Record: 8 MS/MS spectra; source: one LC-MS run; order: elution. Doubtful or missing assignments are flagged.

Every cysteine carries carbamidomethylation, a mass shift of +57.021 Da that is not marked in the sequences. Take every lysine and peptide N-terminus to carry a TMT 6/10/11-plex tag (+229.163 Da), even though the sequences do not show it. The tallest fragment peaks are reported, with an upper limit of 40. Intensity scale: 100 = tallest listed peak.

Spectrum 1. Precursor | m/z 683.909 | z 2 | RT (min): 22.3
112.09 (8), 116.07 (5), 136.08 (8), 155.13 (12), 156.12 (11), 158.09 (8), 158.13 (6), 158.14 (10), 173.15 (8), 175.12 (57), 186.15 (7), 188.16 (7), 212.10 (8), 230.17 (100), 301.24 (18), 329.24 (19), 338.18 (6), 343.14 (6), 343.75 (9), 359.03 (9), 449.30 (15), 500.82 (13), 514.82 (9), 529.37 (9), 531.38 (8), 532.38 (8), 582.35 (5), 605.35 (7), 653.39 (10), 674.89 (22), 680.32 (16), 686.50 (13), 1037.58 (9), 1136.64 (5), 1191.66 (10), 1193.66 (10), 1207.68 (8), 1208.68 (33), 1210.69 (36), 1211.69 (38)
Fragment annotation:
- 175.12: y(1)
- 338.18: y(2)
- 680.32: y(5)
- 1037.58: y(6)
- 329.24: b(1)
- 686.50: b(2)
- 449.30: b(4)^2+
- 514.82: b(5)^2+
- 158.09: y(1)-17
- 301.24: a(1)
- 674.89: precursor-17^2+
- 343.14: PNM internal
- 112.09: R-17 immonium
- 136.08: Y immonium
- 230.17: whole tag
Peptide: VKPNMYR at M+1 (prob. 98%)
Bond coverage: 5 of 6; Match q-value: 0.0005; Protein: MAM domain-containing protein 2 (MAMDC2, Q7Z304)

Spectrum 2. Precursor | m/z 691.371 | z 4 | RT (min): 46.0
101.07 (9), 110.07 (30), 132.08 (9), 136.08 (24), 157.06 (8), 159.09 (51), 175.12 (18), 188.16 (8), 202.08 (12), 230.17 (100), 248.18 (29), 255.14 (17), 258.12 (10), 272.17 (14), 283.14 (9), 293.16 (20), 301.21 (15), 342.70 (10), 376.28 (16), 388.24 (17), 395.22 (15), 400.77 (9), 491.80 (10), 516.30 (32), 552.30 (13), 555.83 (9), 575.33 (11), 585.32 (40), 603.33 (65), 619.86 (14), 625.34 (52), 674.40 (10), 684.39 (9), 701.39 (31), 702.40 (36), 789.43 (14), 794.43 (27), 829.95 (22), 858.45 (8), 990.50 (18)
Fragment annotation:
- 175.12: y(1)
- 272.17: y(2)
- 625.34: y(6)
- 491.80: y(7)^2+
- 555.83: y(8)^2+
- 619.86: y(9)^2+
- 701.39: y(10)^2+
- 794.43: y(11)^2+
- 829.95: y(12)^2+
- 301.21: b(1)
- 388.24: b(2)
- 516.30: b(3)
- 603.33: b(4)
- 702.40: b(5)
- 789.43: b(6)
- 990.50: b(8)
- 255.14: y(2)-17
- 585.32: b(4)-18
- 684.39: b(5)-18
- 858.45: b(7)-18
- 575.33: a(4)
- 674.40: a(5)
- 202.08: SN internal
- 258.12: AW internal
- 283.14: PGQ internal
- 101.07: Q immonium
- 136.08: Y immonium
- 159.09: W immonium
- 230.17: whole tag
Peptide: ASQSVSSNLAWYQQKPGQAPR at M+1 (prob. 75%); ASQSVSSN(+0.98)LAWYQQKPGQAPR (prob. 10%)

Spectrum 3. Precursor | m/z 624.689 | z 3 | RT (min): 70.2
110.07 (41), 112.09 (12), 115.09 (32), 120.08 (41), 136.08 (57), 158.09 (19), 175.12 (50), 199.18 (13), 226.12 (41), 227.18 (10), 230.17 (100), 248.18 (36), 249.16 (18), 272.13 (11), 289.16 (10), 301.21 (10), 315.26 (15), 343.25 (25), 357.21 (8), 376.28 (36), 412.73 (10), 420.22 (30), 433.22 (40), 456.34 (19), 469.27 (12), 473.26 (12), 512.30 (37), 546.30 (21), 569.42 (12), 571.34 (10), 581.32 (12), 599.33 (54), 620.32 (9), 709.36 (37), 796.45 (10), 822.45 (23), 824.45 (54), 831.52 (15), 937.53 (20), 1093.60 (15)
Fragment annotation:
- 175.12: y(1)
- 289.16: y(2)
- 433.22: y(4)
- 546.30: y(5)
- 709.36: y(6)
- 822.45: y(7)
- 512.30: b(3)
- 599.33: b(4)
- 824.45: b(6)
- 937.53: b(7)
- 158.09: y(1)-17
- 272.13: y(2)-17
- 581.32: b(4)-18
- 571.34: a(4)
- 796.45: a(6)
- 199.18: LL-28 internal
- 226.12: PQ internal
- 227.18: LL internal
- 112.09: R-17 immonium
- 136.08: Y immonium
- 230.17: whole tag
Peptide: PGQSPQLLIYLGSNR (prob. 99%)
Bond coverage: 10 of 14; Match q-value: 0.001; Protein: Immunoglobulin kappa variable 2D-28 (IGKV2D-28, P01615)

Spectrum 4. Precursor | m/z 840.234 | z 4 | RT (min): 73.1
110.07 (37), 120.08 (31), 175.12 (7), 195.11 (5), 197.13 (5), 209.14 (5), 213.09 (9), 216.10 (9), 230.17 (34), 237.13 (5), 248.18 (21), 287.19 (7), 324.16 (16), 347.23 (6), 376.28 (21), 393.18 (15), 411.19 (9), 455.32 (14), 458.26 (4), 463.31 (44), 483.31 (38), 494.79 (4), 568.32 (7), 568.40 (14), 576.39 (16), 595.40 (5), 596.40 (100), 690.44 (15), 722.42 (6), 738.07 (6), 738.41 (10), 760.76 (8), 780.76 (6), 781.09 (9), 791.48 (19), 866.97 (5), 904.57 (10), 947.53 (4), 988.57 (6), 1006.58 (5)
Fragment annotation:
- 376.28: y(1)
- 463.31: y(2)
- 576.39: y(3)
- 690.44: y(4)
- 791.48: y(5)
- 904.57: y(6)
- 287.19: b(1)
- 483.31: b(3)
- 596.40: b(4)
- 1006.58: b(8)
- 738.07: b(18)^3+
- 780.76: b(19)^3+
- 988.57: b(8)-18
- 455.32: a(3)
- 568.40: a(4)
- 195.11: PP internal
- 197.13: PV internal
- 216.10: TN internal
- 324.16: PPE internal
- 411.19: PPES internal
- 110.07: H immonium
- 120.08: F immonium
- 230.17: whole tag
- 738.41: b(18)^3+ isotope
- 781.09: b(19)^3+ isotope
Peptide: GPVLPPESFVVLHRPNQDQILTNLSK at M+1 (prob. 85%)
Bond coverage: 12 of 25; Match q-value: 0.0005; Protein: Procollagen C-endopeptidase enhancer 1 (PCOLCE, Q15113)

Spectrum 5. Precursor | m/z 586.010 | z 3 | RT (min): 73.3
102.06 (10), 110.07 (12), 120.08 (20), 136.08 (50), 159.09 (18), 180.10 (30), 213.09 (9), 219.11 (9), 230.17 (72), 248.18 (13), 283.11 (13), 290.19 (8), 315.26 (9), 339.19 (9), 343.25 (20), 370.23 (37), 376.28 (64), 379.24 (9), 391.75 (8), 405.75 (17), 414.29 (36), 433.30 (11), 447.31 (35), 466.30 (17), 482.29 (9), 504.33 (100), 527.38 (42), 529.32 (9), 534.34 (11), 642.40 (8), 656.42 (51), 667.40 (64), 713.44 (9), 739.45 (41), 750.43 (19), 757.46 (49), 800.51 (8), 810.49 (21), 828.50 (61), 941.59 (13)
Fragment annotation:
- 376.28: y(1)
- 447.31: y(2)
- 504.33: y(3)
- 667.40: y(4)
- 343.25: b(1)
- 414.29: b(2)
- 527.38: b(3)
- 656.42: b(4)
- 757.46: b(5)
- 828.50: b(6)
- 941.59: b(7)
- 750.43: y(5)-64
- 739.45: b(5)-18
- 810.49: b(6)-18
- 315.26: a(1)
- 800.51: a(6)
- 102.06: E immonium
- 136.08: Y immonium
- 230.17: whole tag
Peptide: LALETALM(+15.99)YGAK at M+1 (prob. 99%)
Bond coverage: 11 of 11; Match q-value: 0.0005; Protein: Coagulation factor XIII A chain (F13A1, P00488)

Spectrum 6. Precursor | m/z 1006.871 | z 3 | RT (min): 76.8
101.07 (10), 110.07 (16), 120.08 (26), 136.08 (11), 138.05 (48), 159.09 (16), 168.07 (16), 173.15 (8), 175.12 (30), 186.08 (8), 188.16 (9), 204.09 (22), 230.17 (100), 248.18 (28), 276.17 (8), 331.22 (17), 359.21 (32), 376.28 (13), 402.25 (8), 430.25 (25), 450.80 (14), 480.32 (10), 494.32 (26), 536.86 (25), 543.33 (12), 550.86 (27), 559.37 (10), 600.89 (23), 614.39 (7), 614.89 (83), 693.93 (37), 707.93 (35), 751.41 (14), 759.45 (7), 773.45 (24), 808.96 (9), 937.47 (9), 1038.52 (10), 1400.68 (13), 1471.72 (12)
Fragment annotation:
- 175.12: y(1)
- 276.17: y(2)
- 751.41: y(6)
- 937.47: y(8)
- 1038.52: y(9)
- 1400.68: y(13)
- 1471.72: y(14)
- 359.21: b(1)
- 430.25: b(2)
- 543.33: b(3)
- 450.80: b(4)^2+
- 494.32: b(5)^2+
- 550.86: b(6)^2+
- 614.89: b(7)^2+
- 707.93: b(8)^2+
- 773.45: b(9)^2+
- 808.96: b(10)^2+
- 331.22: a(1)
- 402.25: a(2)
- 101.07: Q immonium
- 120.08: F immonium
- 136.08: Y immonium
- 159.09: W immonium
- 230.17: whole tag
Peptide: EAIKSLQWMAGGTFTGEALQYTR at M+2 (prob. 99%)
Bond coverage: 15 of 22; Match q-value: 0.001; Protein: Collagen alpha-1(VI) chain (COL6A1, P12109)

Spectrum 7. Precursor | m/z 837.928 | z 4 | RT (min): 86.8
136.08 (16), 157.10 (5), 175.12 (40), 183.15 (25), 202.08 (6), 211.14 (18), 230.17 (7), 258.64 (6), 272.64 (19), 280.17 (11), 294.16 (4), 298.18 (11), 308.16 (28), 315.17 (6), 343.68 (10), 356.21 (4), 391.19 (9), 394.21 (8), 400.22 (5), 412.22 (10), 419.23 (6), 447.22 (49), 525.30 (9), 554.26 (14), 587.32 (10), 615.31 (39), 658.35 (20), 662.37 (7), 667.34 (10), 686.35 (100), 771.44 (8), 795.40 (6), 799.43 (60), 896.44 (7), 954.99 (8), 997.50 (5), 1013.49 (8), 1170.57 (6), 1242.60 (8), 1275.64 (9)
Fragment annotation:
- 175.12: y(1)
- 391.19: y(3)
- 554.26: y(4)
- 667.34: y(5)
- 795.40: y(6)
- 896.44: y(7)
- 997.50: y(8)
- 1242.60: y(11)
- 1013.49: y(18)^2+
- 1170.57: y(21)^2+
- 1275.64: y(23)^2+
- 447.22: b(2)
- 615.31: b(4)
- 686.35: b(5)
- 799.43: b(6)
- 419.23: a(2)
- 587.32: a(4)
- 658.35: a(5)
- 771.44: a(6)
- 157.10: GV internal
- 183.15: LP-28 internal
- 202.08: SN internal
- 211.14: LP internal
- 280.17: PLS-18 internal
- 298.18: PLS internal
- 315.17: LSN internal
- 412.22: PLSN internal
- 525.30: PLSNL internal
- 136.08: Y immonium
- 230.17: whole tag
Peptide: GCPAALPLSNLYETLGVVGSTTTQLYTDR, carrying a sodium ion in place of a proton (+21.982 Da) at an undetermined site (prob. 90%)
Protein: Transforming growth factor-beta-induced protein ig-h3 (TGFBI, Q15582)

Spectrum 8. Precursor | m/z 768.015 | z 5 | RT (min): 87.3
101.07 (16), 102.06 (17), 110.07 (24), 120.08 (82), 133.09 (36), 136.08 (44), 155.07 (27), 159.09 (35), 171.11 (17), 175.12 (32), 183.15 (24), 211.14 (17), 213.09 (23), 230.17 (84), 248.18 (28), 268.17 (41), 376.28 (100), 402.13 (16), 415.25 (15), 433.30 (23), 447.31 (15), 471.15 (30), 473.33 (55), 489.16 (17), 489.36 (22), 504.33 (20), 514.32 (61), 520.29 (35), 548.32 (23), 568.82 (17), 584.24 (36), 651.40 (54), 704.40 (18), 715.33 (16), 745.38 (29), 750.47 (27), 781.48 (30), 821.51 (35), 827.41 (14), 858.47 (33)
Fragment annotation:
- 175.12: y(1)
- 520.29: y(4)
- 704.40: y(6)
- 415.25: b(3)
- 514.32: b(4)
- 781.48: b(7)
- 268.17: AVP internal
- 101.07: Q immonium
- 102.06: E immonium
- 120.08: F immonium
- 230.17: whole tag
Peptide: GGAVPIGIGIGNADITEM(+15.99)QTISFIPDFAVAIPTFR at M+2 (prob. 40%); GGAVPIGIGIGNADITEMQTISFIP(+15.99)DFAVAIPTFR at M+2 (prob. 20%)

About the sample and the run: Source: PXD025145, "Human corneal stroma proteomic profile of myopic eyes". Origin (species): Homo sapiens. Conditions of this sample: run type: fraction series; material: corneal stroma tissue (surgical lenticule); clinical group: myopia; tmt channels: low myopia (3 pools) and high myopia (3 pools); fraction: fraction 14. Digestion of the proteins employed trypsin. Note that the data were acquired on Q Exactive with HCD fragmentation.